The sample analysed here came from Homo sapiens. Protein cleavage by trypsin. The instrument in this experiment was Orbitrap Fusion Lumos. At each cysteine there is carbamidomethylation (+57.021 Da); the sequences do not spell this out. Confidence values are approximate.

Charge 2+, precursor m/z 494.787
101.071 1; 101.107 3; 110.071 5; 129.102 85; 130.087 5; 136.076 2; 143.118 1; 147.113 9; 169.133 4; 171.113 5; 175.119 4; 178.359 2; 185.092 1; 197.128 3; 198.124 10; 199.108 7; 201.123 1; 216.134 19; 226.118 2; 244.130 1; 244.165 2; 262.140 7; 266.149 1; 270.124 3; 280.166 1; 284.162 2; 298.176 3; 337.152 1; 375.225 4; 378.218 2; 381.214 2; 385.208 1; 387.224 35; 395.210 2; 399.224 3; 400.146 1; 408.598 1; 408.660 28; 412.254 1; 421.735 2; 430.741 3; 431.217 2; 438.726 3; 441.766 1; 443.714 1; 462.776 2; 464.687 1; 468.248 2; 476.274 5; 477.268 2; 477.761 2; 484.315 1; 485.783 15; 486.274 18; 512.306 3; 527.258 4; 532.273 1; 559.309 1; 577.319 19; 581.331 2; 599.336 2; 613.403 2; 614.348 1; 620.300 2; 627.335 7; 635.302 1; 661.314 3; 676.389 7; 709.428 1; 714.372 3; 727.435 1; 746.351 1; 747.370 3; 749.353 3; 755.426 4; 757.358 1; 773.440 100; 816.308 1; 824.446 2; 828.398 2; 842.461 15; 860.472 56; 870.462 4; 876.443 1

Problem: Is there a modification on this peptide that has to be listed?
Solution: Modifications to report: none.

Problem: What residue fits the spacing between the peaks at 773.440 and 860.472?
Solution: Measured gap 87.032 versus residue mass 87.032: a match to serine (S).

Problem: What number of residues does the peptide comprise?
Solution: A total of 9 residues.

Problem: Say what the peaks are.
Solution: 147.113 [y1 +K] | 262.140 [y2 +D] | 375.225 [y3 +L] | 476.274 [y4 +T] | 577.319 [y5 +T] | 676.389 [y6 +V] | 773.440 [y7 +P] | 387.224 [y7++] | 860.472 [y8 +S] | 430.741 [y8++] | 216.134 [b2 +KS] | 412.254 [b4 +PV] | 614.348 [b6 +TT] | 727.435 [b7 +L] | 842.461 [b8 +D] | 421.735 [b8++] | 129.102 [y1-H2O] | 130.087 [y1-NH3] | 244.130 [y2-H2O] | 559.309 [y5-H2O] | 755.426 [y7-H2O] | 378.218 [y7-H2O++] | 198.124 [b2-H2O] | 199.108 [b2-NH3] | 709.428 [b7-H2O] | 824.446 [b8-H2O] | 101.107 [a1] | 485.783 [precursor-H2O++] | 486.274 [precursor-NH3++] | 169.133 [int PV-CO] | 185.092 [int SP] | 197.128 [int PV] | 201.123 [int VT] | 266.149 [int SPV-H2O] | 280.166 [int PVT-H2O] | 284.162 [int SPV] | 298.176 [int PVT] | 385.208 [int SPVT] | 399.224 [int PVTT] | 431.217 [int TTLD] | 512.306 [int PVTTL] | 627.335 [int PVTTLD]

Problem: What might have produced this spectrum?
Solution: KSPVTTLDK
Estimated confidence: 0.99

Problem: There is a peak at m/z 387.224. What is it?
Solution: m/z 387.224 represents y7++, namely the last 7 residues (PVTTLDK), charge 2+.

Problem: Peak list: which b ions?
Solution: b2, b4, b6, b7 and b8.